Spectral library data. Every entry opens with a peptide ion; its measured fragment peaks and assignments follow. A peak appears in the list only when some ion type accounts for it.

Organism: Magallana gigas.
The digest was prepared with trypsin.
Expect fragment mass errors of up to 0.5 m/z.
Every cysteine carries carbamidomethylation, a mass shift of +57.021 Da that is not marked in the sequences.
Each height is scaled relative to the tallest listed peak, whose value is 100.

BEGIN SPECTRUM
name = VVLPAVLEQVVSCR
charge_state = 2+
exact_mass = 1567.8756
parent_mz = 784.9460
mass/charge	I(rel) [%]	Annotation
629.46	100	y11++
686.09	43	y12++
1147.68	22	b11
1257.68	20	y11
422.25	19	y3
990.50	14	y8
776.11	13	parent-H2O++
620.44	12	y5
877.49	12	y7
521.28	11	y4
1048.64	11	b10
1148.71	10	b11 M+1
748.53	9	y6
1089.34	9	y9
692.39	8	b7
1258.63	8	y11 M+1
579.38	7	b6
949.57	6	b9
991.48	6	y8 M+1
END SPECTRUM
How sure: 99%

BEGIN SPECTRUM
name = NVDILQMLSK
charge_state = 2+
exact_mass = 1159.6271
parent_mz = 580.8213
mass/charge	I(rel) [%]	Annotation
947.51	100	y8
719.44	31	y6
572.02	23	parent-H2O++
606.38	21	y5
927.51	21	b8
948.53	15	y8 M+1
555.41	13	b5
442.31	11	b4
329.19	11	b3
214.10	11	b2
186.10	11	a2
234.14	10	y2
478.29	10	y4
683.48	9	b6
832.54	9	y7
1014.48	6	b9
814.38	6	b7
END SPECTRUM
How sure: 99%

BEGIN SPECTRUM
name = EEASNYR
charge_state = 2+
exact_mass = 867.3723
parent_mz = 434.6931
mass/charge	I(rel) [%]	Annotation
425.81	100	parent-H2O++
417.34	24	b4
539.28	9	y4
338.30	8	y2
452.28	8	y3
399.32	7	b4-H2O
610.37	5	y5
312.23	5	b3-H2O
305.78	4	y5++
513.16	4	b5-H2O
241.17	3	b2-H2O
175.13	3	y1
676.27	3	b6-H2O
418.35	3	b4 M+1
540.28	2	y4 M+1
400.27	1	b4-H2O M+1
453.27	1	y3 M+1
END SPECTRUM
How sure: 99%